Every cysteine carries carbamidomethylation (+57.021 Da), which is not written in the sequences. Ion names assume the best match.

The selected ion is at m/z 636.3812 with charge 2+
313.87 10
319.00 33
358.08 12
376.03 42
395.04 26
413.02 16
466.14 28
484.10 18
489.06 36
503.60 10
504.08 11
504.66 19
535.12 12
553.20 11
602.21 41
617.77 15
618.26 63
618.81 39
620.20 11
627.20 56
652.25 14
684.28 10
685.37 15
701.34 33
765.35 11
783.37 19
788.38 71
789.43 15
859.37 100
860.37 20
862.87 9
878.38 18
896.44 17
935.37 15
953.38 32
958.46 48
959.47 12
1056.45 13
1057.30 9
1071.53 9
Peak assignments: y3+ (319.00); y4+ (376.03); y5+ (489.06); y6+ (602.21); y7+ (701.34); y8+ (788.38); y9+ (859.37); y10+ (958.46); y11+ (1071.53); b3+ (313.87); b4+ (413.02); b5+ (484.10); b8+ (783.37); b9+ (896.44); b10+ (953.38); y4-H2O+ (358.08); y7-NH3+ (684.28); b4-H2O+ (395.04); b5-H2O+ (466.14); b6-H2O+ (553.20); b7-H2O+ (652.25); b8-H2O+ (765.35); b9-H2O+ (878.38); b10-H2O+ (935.37); precursor-H2O++ (627.20); y8+ M+1 (789.43); y9+ M+1 (860.37); y10+ M+1 (959.47)
Best match: EAIVASVLIGTAK (0.99)
PTMs: none; Theoretical neutral mass: 1270.7497 Da; Precursor error: -1.4 ppm; Intensity explained: 77%; Bond coverage: 9 of 12; Residues whose order the peaks leave open: E1-A2, T11-K13

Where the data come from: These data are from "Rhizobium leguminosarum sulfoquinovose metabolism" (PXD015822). Organism(s): Rhizobium cf. leguminosarum. Proteins were proteolysed with trypsin. Spectra were recorded on LTQ Orbitrap Elite using CID fragmentation. The fragment scans are low resolution (about ±0.5 m/z).